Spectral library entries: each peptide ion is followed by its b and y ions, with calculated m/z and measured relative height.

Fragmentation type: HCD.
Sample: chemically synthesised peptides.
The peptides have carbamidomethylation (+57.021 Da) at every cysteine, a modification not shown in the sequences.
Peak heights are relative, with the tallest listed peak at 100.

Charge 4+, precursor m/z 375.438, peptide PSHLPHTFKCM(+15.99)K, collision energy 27
(147.113, 40.0) y1
(161.579, 8.0) b3(2+)
(185.092, 20.0) b2
(218.121, 6.0) b4(2+)
(223.787, 3.0) b6(3+)
(227.593, 4.0) y3(2+)
(291.641, 4.0) y4(2+)
(294.148, 15.0) y2
(322.151, 71.0) b3
(323.154, 12.0) y7(3+)
(335.177, 24.0) b6(2+)
(355.505, 39.0) y8(3+)
(365.175, 13.0) y5(2+)
(385.701, 18.0) b7(2+)
(393.200, 9.0) y9(3+)
(402.534, 3.0) b10(3+)
(415.699, 42.0) y6(2+)
(435.235, 34.0) b4
(438.886, 50.0) y10(3+)
(451.546, 13.0) b11(3+)
(454.179, 38.0) y3
(459.235, 8.0) b8(2+)
(467.897, 100.0) y11(3+)
(484.228, 67.0) y7(2+)
(523.283, 6.0) b9(2+)
(532.288, 3.0) b5
(532.754, 68.0) y8(2+)
(582.274, 33.0) y4
(589.296, 32.0) y9(2+)
(729.342, 24.0) y5
(830.390, 30.0) y6
(967.449, 4.0) y7

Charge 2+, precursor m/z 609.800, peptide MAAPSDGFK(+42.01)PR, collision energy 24
(203.085, 18.0) b2
(272.172, 6.0) y2
(274.122, 20.0) b3
(442.277, 4.0) y3
(473.243, 100.0) y8(2+)
(508.762, 39.0) y9(2+)
(589.346, 1.0) y4
(646.367, 8.0) y5
(761.394, 5.0) y6
(848.426, 10.0) y7
(945.479, 47.0) y8
(947.429, 1.0) b9
(1016.516, 8.0) y9
(1087.553, 3.0) y10

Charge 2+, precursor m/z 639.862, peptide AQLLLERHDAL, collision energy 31
(132.102, 8.0) y1
(200.103, 100.0) b2
(203.139, 3.0) y2
(313.187, 61.0) b3
(318.166, 2.0) y3
(426.271, 14.0) b4
(427.230, 2.0) y7(2+)
(455.225, 8.0) y4
(481.283, 4.0) b8(2+)
(483.772, 9.0) y8(2+)
(538.796, 44.0) b9(2+)
(540.314, 27.0) y9(2+)
(574.315, 40.0) b10(2+)
(604.343, 7.0) y10(2+)
(611.326, 19.0) y5
(740.369, 35.0) y6
(824.499, 7.0) b7
(853.453, 61.0) y7
(961.558, 6.0) b8
(966.537, 62.0) y8
(1079.621, 54.0) y9

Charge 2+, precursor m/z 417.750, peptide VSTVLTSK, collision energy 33
(147.113, 82.0) y1
(187.108, 37.0) b2
(234.145, 58.0) y2
(288.155, 23.0) b3
(335.193, 100.0) y3
(448.277, 89.0) y4
(500.308, 4.0) b5
(547.345, 37.0) y5
(648.393, 59.0) y6
(735.425, 97.0) y7

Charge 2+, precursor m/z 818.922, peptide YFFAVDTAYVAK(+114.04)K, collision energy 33
(147.113, 5.0) y1
(311.139, 100.0) b2
(389.251, 38.0) y2
(458.207, 50.0) b3
(460.288, 57.0) y3
(529.245, 18.0) b4
(559.356, 29.0) y4
(628.313, 2.0) b5
(722.420, 36.0) y5
(793.457, 24.0) y6
(894.504, 28.0) y7
(915.425, 3.0) b8
(1009.531, 79.0) y8
(1108.600, 49.0) y9
(1179.637, 45.0) y10
(1326.705, 32.0) y11

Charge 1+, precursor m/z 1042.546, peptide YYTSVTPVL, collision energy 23
(231.170, 2.0) y2
(327.134, 2.0) b2
(328.223, 54.1) y3
(428.182, 11.2) b3
(429.271, 89.8) y4
(515.214, 4.1) b4
(528.339, 4.1) y5
(614.282, 21.4) b5
(615.371, 4.1) y6
(715.330, 100.0) b6
(716.419, 11.2) y7
(812.383, 6.1) b7
(911.451, 26.5) b8

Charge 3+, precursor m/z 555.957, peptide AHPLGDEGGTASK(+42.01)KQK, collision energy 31
(147.113, 2.0) y1
(209.103, 54.0) b2
(275.171, 3.0) y2
(403.266, 2.0) y3
(445.259, 1.0) y8(2+)
(473.769, 2.0) y9(2+)
(538.291, 2.0) y10(2+)
(573.372, 2.0) y4
(591.289, 1.0) b6
(624.315, 11.0) y12(2+)
(660.404, 6.0) y5
(680.857, 8.0) y13(2+)
(729.383, 100.0) y14(2+)
(731.441, 5.0) y6
(832.489, 2.0) y7
(834.374, 2.0) b9
(889.510, 2.0) y8
(946.532, 6.0) y9
(1075.574, 4.0) y10
(1190.601, 1.0) y11
(1247.623, 6.0) y12
(1360.707, 1.0) y13

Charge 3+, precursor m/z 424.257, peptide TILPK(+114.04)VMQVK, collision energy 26
(147.113, 7.0) y1
(215.139, 38.0) b2
(246.181, 5.0) y2
(328.223, 6.0) b3
(374.240, 3.0) y3
(423.747, 4.0) y6(2+)
(472.273, 100.0) y7(2+)
(505.280, 16.0) y4
(528.815, 66.0) y8(2+)
(604.349, 14.0) y5
(846.487, 4.0) y6
(943.539, 5.0) y7

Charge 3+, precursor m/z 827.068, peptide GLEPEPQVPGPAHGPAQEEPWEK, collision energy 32
(147.113, 4.0) y1
(171.113, 30.0) b2
(276.155, 6.0) y2
(300.155, 5.0) b3
(462.235, 3.0) y3
(526.251, 3.0) b5
(557.264, 1.0) y9(2+)
(559.287, 26.0) y4
(585.775, 2.0) y10(2+)
(654.304, 4.0) y11(2+)
(688.330, 4.0) y5
(738.349, 6.0) y13(2+)
(751.362, 1.0) b7
(766.860, 7.0) y14(2+)
(815.386, 100.0) y15(2+)
(817.373, 2.0) y6
(850.430, 2.0) b8
(864.921, 14.0) y16(2+)
(928.950, 1.0) y17(2+)
(945.431, 2.0) y7
(977.476, 45.0) y18(2+)
(1041.998, 2.0) y19(2+)
(1090.524, 13.0) y20(2+)
(1113.521, 7.0) y9
(1170.543, 17.0) y10
(1307.601, 5.0) y11
(1532.713, 2.0) y14
(1629.766, 18.0) y15

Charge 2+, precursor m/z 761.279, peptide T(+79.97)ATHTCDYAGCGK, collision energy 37
(147.113, 28.0) y1
(204.134, 84.0) y2
(364.165, 60.0) y3
(421.186, 92.0) y4
(492.223, 50.0) y5
(584.729, 55.0) y10(2+)
(655.287, 53.0) y6
(770.314, 39.0) y7
(930.344, 52.0) y8
(1031.392, 100.0) y9
(1168.451, 31.0) y10
(1269.499, 6.0) y11

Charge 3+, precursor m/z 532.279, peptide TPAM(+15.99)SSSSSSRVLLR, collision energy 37
(175.119, 30.5) y1
(199.108, 22.0) b2
(270.145, 15.3) b3
(288.203, 1.7) y2
(401.287, 3.4) y3
(415.764, 1.7) y7(2+)
(417.180, 1.7) b4
(459.280, 5.1) y8(2+)
(500.355, 6.8) y4
(502.796, 15.3) y9(2+)
(546.312, 35.6) y10(2+)
(589.828, 100.0) y11(2+)
(663.346, 52.5) y12(2+)
(698.864, 59.3) y13(2+)
(747.391, 5.1) y14(2+)